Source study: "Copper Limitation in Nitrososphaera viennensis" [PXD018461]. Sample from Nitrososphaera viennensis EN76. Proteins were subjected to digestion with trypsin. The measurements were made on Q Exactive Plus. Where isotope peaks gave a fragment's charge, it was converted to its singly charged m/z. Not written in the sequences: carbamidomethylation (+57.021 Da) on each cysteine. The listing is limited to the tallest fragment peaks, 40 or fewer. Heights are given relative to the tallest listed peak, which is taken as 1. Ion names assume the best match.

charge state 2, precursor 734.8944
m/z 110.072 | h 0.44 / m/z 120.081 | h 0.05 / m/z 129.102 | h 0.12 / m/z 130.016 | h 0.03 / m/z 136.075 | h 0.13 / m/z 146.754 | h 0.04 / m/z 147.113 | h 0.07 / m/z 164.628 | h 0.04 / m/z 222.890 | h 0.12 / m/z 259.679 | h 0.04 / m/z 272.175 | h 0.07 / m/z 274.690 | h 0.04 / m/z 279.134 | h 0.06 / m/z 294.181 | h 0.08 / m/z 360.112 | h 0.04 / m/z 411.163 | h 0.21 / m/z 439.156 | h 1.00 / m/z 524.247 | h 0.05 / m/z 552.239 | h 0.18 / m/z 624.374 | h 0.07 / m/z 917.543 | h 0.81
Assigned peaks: 110.07 (immonium H), 120.08 (immonium F), 129.10 (y1-H2O), 147.11 (y1), 294.18 (y2), 411.16 (a4), 439.16 (b4), 524.25 (a5), 552.24 (b5), 624.37 (internal PSLINV), 917.54 (y8)
First choice: DDAHIPSLINVFK
P(correct): 0.90
Mods: none | Chemical formula: C67H105N17O20 | Protein: NADH-quinone oxidoreductase subunit C (nuoC, A0A060HQG4) | Position in protein: 164-176 | Species: Nitrososphaera viennensis | Precursor neutral mass: 1467.774 Da | Order not fixed by the main ion series: D1-H4, P6-V11